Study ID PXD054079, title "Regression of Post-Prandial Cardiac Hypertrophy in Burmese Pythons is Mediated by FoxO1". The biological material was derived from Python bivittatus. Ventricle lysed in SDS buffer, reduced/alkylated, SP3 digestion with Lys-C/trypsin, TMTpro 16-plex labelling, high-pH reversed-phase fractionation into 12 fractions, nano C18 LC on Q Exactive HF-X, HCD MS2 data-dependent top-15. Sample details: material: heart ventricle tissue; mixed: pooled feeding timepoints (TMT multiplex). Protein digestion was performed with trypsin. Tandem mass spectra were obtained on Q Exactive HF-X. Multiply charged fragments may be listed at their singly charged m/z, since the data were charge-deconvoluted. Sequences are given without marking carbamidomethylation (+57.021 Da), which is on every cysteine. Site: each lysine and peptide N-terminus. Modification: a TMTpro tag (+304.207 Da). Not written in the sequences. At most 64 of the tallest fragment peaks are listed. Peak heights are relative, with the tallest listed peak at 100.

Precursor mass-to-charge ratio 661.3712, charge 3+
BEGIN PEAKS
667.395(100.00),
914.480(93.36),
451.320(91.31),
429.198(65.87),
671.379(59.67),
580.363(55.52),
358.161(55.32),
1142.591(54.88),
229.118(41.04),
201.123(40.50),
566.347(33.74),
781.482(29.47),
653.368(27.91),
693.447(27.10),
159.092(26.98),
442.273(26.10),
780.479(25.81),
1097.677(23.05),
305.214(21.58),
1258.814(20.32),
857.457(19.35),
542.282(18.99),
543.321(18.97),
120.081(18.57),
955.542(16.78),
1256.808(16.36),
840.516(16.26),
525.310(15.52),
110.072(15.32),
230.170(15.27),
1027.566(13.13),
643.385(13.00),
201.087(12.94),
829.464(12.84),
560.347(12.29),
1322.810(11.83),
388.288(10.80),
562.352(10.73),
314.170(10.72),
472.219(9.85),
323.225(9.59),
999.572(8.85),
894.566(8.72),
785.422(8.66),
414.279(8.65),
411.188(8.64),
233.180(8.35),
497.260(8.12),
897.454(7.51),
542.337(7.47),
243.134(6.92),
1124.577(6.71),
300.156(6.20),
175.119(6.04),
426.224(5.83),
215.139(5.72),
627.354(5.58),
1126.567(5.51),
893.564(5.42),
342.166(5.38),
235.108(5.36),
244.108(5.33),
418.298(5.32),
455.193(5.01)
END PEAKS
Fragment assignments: 451.32 [y1+]; 580.36 [y2+]; 693.45 [y3+]; 840.52 [y4+]; 955.54 [y5+]; 442.27 [b1+]; 543.32 [b2+]; 671.38 [b3+]; 857.46 [b4+]; 914.48 [b5+]; 1027.57 [b6+]; 1142.59 [b7+]; 562.35 [y2-H2O+]; 525.31 [b2-H2O+]; 653.37 [b3-H2O+]; 897.45 [b5-NH3+]; 1124.58 [b7-H2O+]; 414.28 [a1+]; 643.39 [a3+]; 829.46 [a4+]; 999.57 [a6+]; 201.12 [internal-ID-CO]; 215.14 [internal-LE-CO]; 229.12 [internal-ID]; 243.13 [internal-LE]; 244.11 [internal-WG]; 472.22 [internal-WGID]; 110.07 [Imm-H]; 120.08 [Imm-F]; 159.09 [Imm-W]; 305.21 [whole tag]
Ranked matches:
- HTQWGIDFLEK [0.99]
Monoisotopic mass: 1981.0918 Da; Explained intensity: 58%; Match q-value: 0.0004; Species: Python bivittatus; Observed mass: 1981.092 Da; Residues the ladder does not order: none